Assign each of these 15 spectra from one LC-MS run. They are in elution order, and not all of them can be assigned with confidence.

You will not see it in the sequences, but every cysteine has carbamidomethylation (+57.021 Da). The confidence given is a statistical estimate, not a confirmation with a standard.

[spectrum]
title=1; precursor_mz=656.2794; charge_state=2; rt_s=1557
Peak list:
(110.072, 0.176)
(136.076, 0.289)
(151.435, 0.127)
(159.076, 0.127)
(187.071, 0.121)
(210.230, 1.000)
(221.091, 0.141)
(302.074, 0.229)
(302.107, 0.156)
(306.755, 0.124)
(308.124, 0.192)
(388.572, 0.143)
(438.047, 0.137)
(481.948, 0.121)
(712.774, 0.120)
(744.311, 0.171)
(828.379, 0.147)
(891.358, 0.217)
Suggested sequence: YGSLM(+15.99)TDDHEK
Confidence: strong, 90%
Not ruled out: -
Peak assignments:
110.072: immonium H
136.076: immonium Y
221.091: b2
308.124: b3
744.311: y6
891.358: y7

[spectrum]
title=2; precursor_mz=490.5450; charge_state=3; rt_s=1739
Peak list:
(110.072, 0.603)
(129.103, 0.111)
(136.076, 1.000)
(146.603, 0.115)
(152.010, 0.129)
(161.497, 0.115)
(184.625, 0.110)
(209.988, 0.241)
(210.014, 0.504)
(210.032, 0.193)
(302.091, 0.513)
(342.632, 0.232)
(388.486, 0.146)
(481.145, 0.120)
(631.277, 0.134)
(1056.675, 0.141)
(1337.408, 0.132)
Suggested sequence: KEPM(+15.99)EVDDDYGR
Confidence: weak, 60%
Not ruled out: -
Peak assignments:
136.076: immonium Y
631.277: b5

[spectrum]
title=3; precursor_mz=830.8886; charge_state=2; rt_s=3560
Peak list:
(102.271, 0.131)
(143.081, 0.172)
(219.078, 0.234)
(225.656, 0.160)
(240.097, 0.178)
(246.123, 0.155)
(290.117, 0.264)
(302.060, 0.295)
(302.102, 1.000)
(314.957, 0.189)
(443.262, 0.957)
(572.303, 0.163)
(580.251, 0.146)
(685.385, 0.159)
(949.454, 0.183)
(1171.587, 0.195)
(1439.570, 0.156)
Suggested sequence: SMAAEEEEVIEPQAK
Confidence: strong, 90%
Not ruled out: -
Peak assignments:
143.081: internal-AA
219.078: b2
290.117: b3
443.262: y4
572.303: y5
685.385: y6
1171.587: y10

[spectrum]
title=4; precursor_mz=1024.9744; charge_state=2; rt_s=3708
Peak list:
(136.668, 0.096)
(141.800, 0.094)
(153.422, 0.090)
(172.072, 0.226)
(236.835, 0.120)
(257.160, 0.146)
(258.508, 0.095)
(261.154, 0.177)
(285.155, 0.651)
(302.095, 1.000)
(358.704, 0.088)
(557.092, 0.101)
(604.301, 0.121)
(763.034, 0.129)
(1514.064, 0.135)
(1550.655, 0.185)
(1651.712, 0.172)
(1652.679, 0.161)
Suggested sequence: GNLITAM(+15.99)QQVDEEDDINK
Confidence: strong, 90%
Not ruled out: -
Peak assignments:
172.072: b2
257.160: a3
261.154: y2
285.155: b3
604.301: y5
1550.655: y13
1651.712: y14

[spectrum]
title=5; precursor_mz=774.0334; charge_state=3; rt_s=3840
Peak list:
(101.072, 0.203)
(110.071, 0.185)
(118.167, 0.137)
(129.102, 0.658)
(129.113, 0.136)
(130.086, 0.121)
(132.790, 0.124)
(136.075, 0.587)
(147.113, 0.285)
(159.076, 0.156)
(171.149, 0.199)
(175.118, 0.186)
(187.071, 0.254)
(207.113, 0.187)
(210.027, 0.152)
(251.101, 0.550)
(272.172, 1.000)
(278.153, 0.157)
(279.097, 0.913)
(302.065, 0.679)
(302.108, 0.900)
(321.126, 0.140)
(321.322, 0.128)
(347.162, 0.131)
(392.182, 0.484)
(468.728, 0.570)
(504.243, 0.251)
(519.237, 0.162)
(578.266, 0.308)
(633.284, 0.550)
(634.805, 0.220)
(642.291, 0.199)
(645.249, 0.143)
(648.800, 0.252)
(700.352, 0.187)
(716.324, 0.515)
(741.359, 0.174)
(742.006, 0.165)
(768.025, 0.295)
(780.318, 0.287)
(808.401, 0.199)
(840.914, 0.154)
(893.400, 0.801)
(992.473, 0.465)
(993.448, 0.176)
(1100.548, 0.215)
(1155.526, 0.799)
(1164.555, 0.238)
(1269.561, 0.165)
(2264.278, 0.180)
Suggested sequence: DADKLQHQGYGTLLM(+15.99)EEAER
Confidence: strong, 90%
Not ruled out: -
Peak assignments:
101.072: immonium Q
110.071: immonium H
129.113: immonium R
136.075: immonium Y
159.076: a2
175.118: y1
187.071: b2
468.728: b8^2
504.243: y4
633.284: y5
648.800: b12-H2O^2
716.324: y6-CH4SO
768.025: precursor-H2O^3
780.318: y6
808.401: b7
893.400: y7
1164.555: y10

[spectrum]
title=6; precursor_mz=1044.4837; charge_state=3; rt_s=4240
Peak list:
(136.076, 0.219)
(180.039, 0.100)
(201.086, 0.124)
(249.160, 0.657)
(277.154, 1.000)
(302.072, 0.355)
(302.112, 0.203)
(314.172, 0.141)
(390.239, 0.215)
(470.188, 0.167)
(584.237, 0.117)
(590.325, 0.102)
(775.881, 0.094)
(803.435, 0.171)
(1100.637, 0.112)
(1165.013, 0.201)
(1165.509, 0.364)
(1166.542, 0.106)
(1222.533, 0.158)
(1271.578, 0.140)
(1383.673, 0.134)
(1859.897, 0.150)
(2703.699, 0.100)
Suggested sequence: LYIAEVNPDQEPTYDGMSNTESTDKVSK
Confidence: weak, 60%
Not ruled out: -
Peak assignments:
136.076: immonium Y
201.086: internal-AE
249.160: a2
277.154: b2
314.172: internal-IAE
390.239: b3
470.188: internal-PDQE
590.325: b5
803.435: b7
1165.013: y21^2
1165.509: y21^2 isotope
1271.578: y23^2

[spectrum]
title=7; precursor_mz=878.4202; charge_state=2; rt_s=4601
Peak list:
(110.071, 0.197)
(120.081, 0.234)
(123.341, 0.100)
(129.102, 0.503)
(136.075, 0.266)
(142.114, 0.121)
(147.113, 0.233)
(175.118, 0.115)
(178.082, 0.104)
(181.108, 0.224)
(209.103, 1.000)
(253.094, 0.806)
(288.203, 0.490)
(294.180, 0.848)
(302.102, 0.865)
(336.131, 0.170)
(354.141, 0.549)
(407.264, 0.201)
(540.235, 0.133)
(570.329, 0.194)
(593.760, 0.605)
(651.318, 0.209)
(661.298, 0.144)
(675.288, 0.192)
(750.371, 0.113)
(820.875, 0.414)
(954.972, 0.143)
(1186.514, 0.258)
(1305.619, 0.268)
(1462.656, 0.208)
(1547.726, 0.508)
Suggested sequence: (+42.01)-THRVDQEYDYLFK
Confidence: strong, 90%
Not ruled out: -
Peak assignments:
110.071: immonium H
120.081: immonium F
129.102: y1-H2O
136.075: immonium Y
147.113: y1
294.180: y2
407.264: y3
570.329: y4
593.760: b9^2
651.318: b5
675.288: b10^2
1186.514: b9
1462.656: b11

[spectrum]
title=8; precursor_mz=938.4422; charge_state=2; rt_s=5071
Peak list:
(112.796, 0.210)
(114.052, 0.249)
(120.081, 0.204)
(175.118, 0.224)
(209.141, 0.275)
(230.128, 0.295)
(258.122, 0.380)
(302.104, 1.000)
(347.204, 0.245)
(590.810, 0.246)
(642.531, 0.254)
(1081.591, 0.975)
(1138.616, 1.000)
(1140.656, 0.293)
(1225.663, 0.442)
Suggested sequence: WAYDDSGPPGALGEITAR
Confidence: strong, 90%
Not ruled out: -
Peak assignments:
175.118: y1
230.128: a2
258.122: b2
347.204: y3
1081.591: y11
1138.616: y12
1225.663: y13

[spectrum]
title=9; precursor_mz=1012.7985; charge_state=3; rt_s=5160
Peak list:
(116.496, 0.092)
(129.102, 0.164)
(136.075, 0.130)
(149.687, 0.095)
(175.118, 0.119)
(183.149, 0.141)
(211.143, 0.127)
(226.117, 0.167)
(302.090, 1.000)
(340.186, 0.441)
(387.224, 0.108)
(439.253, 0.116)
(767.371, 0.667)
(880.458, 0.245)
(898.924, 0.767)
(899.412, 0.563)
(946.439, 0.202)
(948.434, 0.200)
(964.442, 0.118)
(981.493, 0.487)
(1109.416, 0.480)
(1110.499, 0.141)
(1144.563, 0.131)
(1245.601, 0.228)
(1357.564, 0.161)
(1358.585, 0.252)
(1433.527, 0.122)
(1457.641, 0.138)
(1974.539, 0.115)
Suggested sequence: YHSADGEEGYPGAVSVTATYTLTSATTMR
Confidence: strong, 90%
Not ruled out: -
Peak assignments:
136.075: immonium Y
175.118: y1
226.117: internal-PGA
387.224: internal-VSVT
767.371: y7
880.458: y8
981.493: y9
1109.416: b10
1144.563: y10
1245.601: y11

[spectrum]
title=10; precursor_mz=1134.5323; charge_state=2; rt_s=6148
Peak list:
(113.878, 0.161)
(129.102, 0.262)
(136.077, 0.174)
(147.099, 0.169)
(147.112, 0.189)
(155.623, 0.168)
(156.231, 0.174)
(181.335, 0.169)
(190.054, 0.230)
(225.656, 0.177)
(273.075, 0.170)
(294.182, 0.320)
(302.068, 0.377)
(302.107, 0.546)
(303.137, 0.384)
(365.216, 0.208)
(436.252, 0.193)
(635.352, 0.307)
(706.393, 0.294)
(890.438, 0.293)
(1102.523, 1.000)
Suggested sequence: (+42.01)-M(+15.99)IADGSEDEEKWLAAGAAAFK
Confidence: strong, 90%
Not ruled out: -
Peak assignments:
129.102: y1-H2O
147.112: y1
190.054: b1
294.182: y2
303.137: b2
365.216: y3
436.252: y4
635.352: y7
706.393: y8
890.438: y17^2
1102.523: precursor-CH4SO^2

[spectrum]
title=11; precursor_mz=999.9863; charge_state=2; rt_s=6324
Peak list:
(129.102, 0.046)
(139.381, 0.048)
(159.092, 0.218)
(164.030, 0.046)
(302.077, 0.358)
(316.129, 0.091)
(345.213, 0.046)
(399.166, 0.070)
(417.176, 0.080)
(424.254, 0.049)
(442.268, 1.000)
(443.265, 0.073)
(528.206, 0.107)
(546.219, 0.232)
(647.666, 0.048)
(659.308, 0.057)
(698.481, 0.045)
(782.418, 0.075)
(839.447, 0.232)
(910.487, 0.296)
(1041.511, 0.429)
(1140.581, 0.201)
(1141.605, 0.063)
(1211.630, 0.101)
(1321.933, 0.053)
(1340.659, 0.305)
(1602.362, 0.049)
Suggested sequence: ETWEIEAVMAGGPWPPTK
Confidence: very strong, 99%
Not ruled out: -
Peak assignments:
129.102: y1-H2O
159.092: immonium W
316.129: internal-WE
345.213: y3
399.166: b3-H2O
417.176: b3
424.254: y4-H2O
442.268: y4
528.206: b4-H2O
546.219: b4
659.308: b5
782.418: y7
839.447: y8
910.487: y9
1041.511: y10
1140.581: y11
1211.630: y12
1340.659: y13

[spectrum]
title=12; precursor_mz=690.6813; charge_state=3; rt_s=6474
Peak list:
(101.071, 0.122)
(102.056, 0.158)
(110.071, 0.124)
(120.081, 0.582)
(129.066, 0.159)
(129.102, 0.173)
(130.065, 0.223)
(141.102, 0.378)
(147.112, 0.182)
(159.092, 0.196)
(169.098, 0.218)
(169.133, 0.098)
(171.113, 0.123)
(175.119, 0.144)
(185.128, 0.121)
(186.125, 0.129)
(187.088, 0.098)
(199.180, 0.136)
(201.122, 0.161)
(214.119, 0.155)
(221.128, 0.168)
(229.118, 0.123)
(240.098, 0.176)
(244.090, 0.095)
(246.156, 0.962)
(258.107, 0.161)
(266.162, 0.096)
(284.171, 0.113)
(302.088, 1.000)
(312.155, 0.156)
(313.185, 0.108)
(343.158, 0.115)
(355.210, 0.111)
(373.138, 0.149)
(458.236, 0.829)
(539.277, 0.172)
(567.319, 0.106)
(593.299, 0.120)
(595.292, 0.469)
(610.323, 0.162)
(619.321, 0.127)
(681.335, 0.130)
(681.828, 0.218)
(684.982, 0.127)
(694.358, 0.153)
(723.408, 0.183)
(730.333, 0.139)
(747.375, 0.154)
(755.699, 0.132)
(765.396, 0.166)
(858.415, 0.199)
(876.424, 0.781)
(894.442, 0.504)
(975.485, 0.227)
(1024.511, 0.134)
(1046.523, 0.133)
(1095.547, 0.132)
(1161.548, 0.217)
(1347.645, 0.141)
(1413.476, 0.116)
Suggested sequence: APVDNILWDAVEQTYAHK
Confidence: very strong, 99%
Not ruled out: -
Peak assignments:
101.071: immonium Q
102.056: immonium E
110.071: immonium H
129.102: y1-H2O
141.102: a2
147.112: y1
159.092: immonium W
169.098: b2
266.162: y2-H2O
284.171: y2
312.155: internal-PVD
355.210: y3
593.299: b6-NH3
610.323: b6
619.321: y5
723.408: b7
747.375: y6
858.415: y7-H2O
876.424: y7
975.485: y8
1024.511: b9
1046.523: y9
1095.547: b10
1161.548: y10
1347.645: y11

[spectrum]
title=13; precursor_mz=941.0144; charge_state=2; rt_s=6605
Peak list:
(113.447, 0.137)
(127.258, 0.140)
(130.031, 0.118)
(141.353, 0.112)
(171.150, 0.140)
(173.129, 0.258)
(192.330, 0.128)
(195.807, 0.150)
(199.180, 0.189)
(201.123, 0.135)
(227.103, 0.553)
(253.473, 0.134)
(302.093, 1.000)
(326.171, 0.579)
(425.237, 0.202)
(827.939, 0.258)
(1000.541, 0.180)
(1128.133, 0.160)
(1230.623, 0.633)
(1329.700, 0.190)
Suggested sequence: ILPEVVTEYESLVYVK
Confidence: strong, 90%
Not ruled out: -
Peak assignments:
199.180: a2
326.171: internal-PEV
425.237: internal-PEVV
827.939: y14^2
1000.541: y8
1230.623: y10
1329.700: y11

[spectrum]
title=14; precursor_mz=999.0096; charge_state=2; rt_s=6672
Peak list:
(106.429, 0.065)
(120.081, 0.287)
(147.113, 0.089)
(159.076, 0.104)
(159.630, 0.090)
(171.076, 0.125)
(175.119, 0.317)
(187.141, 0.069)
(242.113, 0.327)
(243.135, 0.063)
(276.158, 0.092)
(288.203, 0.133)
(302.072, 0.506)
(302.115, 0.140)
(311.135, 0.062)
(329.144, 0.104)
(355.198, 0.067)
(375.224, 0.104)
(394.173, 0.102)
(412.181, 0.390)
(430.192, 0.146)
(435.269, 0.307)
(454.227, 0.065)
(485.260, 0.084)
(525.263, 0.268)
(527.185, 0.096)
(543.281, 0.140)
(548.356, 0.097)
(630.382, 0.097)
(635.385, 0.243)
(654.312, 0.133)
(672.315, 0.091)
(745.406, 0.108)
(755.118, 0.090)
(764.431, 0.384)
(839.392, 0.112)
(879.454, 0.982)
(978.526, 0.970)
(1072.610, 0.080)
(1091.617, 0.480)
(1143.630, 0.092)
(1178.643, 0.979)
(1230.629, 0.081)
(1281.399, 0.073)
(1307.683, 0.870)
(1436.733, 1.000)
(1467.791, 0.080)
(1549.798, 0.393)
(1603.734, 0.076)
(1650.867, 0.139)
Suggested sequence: ASTSTLEESLVDESLFLR
Confidence: very strong, 99%
Not ruled out: -
Peak assignments:
120.081: immonium F
159.076: b2
175.119: y1
242.113: b3-H2O
243.135: internal-LE
288.203: y2
329.144: b4-H2O
430.192: b5-H2O
435.269: y3
543.281: b6-H2O
548.356: y4
635.385: y5
672.315: b7-H2O
764.431: y6
879.454: y7
978.526: y8
1091.617: y9
1178.643: y10
1307.683: y11
1436.733: y12
1549.798: y13
1650.867: y14

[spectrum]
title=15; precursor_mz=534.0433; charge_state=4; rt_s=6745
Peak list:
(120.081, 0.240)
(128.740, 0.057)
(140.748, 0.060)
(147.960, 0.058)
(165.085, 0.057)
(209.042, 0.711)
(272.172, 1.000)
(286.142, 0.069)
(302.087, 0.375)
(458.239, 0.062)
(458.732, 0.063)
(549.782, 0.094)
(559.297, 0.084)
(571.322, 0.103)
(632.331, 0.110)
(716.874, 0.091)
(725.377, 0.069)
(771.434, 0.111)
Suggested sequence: RRPLDDYISFVSLLADPR
Confidence: strong, 90%
Not ruled out: -
Peak assignments:
120.081: immonium F
272.172: y2
458.239: y4
458.732: b7^2
549.782: b9-H2O^2
571.322: y5
632.331: b10^2
716.874: b12-NH3^2
725.377: b12^2
771.434: y7

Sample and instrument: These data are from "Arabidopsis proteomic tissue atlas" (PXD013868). The sample material stems from Arabidopsis thaliana. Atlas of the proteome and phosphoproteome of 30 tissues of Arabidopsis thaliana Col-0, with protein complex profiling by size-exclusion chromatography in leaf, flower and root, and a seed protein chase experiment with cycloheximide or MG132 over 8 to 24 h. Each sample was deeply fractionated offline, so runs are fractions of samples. Conditions of this sample: strain: Columbia-0; genotype: wild type. The proteins were cleaved with trypsin. The fragmentation method was HCD, and the measurements were made on Q Exactive HF.